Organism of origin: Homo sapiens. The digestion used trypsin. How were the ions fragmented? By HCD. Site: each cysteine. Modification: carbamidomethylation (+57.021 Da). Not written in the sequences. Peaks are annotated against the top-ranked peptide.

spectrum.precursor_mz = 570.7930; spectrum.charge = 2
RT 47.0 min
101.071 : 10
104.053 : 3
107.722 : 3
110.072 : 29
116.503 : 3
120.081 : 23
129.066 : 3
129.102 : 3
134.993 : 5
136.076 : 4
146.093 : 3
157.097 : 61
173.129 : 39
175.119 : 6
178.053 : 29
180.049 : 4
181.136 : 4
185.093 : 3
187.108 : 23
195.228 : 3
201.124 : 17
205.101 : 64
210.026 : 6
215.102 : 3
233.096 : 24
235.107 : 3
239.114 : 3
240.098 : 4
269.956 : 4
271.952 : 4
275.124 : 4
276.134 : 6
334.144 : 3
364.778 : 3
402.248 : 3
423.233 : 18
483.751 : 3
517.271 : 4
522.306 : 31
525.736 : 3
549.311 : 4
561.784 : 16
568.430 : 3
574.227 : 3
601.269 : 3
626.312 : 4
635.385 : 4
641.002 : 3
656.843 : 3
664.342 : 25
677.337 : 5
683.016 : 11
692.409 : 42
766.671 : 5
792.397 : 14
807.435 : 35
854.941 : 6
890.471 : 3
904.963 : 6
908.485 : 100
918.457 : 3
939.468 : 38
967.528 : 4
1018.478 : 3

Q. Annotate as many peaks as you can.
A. 175.119 = y1 +R, 423.233 = y3 +TF, 522.306 = y4 +V, 635.385 = y5 +L, 692.409 = y6 +G, 807.435 = y7 +D, 908.485 = y8 +T, 233.096 = b2 +TM, 334.144 = b3 +T, 890.471 = y8-H2O, 601.269 = b6-H2O, 205.101 = a2, 561.784 = parent-H2O^2, 173.129 = VT-CO internal, 201.124 = VT internal, 104.053 = imm(M), 120.081 = imm(F)

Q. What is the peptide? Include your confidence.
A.
  TMTDGLVTFR	99%